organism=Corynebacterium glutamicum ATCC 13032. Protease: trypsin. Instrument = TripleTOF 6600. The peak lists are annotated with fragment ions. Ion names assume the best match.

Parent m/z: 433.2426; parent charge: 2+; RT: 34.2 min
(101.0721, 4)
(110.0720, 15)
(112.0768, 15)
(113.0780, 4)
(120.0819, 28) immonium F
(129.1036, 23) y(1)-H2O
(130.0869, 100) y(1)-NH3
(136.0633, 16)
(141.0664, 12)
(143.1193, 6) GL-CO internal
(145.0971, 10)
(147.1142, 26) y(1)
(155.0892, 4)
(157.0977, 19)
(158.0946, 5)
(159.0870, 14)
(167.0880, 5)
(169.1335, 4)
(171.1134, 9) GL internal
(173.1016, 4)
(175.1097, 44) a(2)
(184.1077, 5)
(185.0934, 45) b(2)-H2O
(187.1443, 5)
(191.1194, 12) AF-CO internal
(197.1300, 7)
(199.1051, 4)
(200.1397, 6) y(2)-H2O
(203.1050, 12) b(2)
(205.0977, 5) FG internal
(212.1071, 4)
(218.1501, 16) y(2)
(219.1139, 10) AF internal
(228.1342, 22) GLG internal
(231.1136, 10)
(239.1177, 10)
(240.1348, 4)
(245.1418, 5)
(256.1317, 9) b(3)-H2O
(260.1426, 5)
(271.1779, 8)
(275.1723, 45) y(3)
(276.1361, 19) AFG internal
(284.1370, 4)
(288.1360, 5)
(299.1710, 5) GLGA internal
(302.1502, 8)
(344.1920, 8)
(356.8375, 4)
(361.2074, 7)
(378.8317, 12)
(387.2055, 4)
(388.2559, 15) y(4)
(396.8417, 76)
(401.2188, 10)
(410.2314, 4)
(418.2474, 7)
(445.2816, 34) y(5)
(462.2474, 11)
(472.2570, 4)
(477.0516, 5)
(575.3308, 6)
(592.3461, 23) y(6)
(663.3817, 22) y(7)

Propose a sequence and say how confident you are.
1. TTAFGLGAK | 99%